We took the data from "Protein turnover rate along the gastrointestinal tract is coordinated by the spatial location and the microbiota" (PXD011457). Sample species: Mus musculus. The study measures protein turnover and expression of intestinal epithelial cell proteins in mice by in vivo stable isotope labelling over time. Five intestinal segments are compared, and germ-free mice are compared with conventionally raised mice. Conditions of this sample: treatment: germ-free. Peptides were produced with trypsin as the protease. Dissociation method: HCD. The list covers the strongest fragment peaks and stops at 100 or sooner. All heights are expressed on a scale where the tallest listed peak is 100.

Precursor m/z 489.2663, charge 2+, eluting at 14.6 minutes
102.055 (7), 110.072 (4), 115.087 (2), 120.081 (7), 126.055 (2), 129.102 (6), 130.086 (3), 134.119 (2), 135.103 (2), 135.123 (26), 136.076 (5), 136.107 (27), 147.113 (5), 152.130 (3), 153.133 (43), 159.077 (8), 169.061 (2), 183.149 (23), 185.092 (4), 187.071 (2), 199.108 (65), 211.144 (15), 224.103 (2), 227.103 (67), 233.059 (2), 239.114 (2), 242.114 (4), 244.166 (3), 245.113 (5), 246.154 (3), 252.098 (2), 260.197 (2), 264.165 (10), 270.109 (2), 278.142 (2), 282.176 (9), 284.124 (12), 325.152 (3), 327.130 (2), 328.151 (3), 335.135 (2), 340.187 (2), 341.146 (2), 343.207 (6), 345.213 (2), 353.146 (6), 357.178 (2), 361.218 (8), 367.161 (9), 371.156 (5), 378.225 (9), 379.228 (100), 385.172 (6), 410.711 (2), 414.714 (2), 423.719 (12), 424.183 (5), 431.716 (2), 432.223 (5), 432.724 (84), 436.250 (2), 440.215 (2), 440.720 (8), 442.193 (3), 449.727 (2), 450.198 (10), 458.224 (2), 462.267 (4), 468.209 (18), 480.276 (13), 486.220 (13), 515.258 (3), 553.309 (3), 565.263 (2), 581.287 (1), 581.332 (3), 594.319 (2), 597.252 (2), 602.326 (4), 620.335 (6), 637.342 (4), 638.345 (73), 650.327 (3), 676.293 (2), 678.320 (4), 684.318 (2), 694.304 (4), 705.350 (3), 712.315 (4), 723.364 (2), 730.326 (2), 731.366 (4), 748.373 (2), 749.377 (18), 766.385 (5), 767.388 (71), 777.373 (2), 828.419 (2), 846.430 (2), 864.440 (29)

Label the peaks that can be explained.
153.133,y1 +K(+6)
282.176,y2 +E
379.228,y3 +P
480.276,y4 +T
638.345,y6 +GT
767.388,y7 +E
864.440,y8 +P
432.724,y8^2
211.144,b2 +LP
340.187,b3 +E
135.123,y1-18
136.107,y1-17
264.165,y2-18
361.218,y3-18
462.267,y4-18
620.335,y6-18
749.377,y7-18
846.430,y8-18
423.719,y8-18^2
581.287,b6-18
183.149,a2
159.077,int(GT)
169.061,int(EG-18)
187.071,int(EG)
199.108,int(TP)
227.103,int(PE)
284.124,int(PEG)
328.151,int(TPE)
357.178,int(GTTP)
385.172,int(PEGT)
486.220,int(PEGTT)
102.055,imm E

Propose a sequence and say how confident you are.
LPEGTTPEK(+6)
Chance of being right: 99%

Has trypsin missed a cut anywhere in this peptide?
It has none.